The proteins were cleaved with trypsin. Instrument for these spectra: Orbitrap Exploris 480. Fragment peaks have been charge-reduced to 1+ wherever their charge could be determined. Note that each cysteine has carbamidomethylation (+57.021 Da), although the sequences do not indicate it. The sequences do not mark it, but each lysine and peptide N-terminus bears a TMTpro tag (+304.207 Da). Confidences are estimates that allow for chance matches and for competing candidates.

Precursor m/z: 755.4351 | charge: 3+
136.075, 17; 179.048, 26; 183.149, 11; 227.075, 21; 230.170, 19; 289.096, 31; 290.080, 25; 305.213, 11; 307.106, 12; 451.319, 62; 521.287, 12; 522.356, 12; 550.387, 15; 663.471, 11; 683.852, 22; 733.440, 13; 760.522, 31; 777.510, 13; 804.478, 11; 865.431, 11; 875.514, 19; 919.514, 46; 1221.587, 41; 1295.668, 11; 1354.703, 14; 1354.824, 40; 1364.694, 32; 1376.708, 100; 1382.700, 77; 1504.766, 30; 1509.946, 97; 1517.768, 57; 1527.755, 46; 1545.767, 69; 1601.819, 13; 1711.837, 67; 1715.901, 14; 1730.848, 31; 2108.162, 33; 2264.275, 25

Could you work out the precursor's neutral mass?
Mass (neutral) 2263.283 Da, computed as (m/z − 1.00728) × 3.

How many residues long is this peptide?
14 residues in total.

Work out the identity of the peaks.
451.319 → y1 +K
550.387 → y2 +V
663.471 → y3 +L
760.522 → y4 +P
919.514 → b5
1376.708 → b9
1504.766 → b10 +Q
1601.819 → b11 +P
2264.275 → parent
305.213 → whole tag

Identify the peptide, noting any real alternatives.
TLREDWGVDQPLVK [0.99]